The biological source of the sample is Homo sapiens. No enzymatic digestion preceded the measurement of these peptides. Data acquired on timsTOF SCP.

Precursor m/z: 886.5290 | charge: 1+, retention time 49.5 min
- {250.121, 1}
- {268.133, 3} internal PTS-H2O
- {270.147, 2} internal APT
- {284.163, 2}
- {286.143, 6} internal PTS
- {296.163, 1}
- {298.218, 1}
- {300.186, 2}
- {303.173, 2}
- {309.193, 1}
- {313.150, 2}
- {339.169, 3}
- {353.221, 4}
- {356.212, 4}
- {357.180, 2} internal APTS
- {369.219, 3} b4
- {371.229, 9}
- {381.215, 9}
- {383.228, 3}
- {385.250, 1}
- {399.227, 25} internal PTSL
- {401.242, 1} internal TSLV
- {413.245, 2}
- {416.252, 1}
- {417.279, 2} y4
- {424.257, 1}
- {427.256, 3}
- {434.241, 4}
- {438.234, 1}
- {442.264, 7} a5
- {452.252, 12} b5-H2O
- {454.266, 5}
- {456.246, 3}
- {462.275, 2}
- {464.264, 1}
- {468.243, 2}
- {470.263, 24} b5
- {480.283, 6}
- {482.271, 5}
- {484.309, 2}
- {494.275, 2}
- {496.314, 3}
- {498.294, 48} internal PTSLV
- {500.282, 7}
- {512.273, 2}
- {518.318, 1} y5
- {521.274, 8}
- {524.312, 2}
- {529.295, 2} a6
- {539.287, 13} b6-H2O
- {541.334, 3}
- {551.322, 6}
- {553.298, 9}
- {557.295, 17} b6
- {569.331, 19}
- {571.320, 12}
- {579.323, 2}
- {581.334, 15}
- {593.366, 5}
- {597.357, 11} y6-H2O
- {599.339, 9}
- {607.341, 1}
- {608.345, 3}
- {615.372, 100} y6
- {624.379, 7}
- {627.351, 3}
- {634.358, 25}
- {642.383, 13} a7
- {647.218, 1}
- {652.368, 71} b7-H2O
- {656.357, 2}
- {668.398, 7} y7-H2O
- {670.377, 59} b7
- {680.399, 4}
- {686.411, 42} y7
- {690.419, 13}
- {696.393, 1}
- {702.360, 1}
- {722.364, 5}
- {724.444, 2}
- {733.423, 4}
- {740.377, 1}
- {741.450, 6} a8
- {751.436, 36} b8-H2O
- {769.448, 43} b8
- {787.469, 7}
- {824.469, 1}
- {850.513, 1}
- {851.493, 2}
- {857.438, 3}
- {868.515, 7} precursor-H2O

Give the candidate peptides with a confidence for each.
#1 TVAPTSLVV (99%)
Further peaks fit a co-eluting peptide: VPPPPPVAL [z=1] - y5 496.314, y6 593.366, y7 690.419, y8 787.469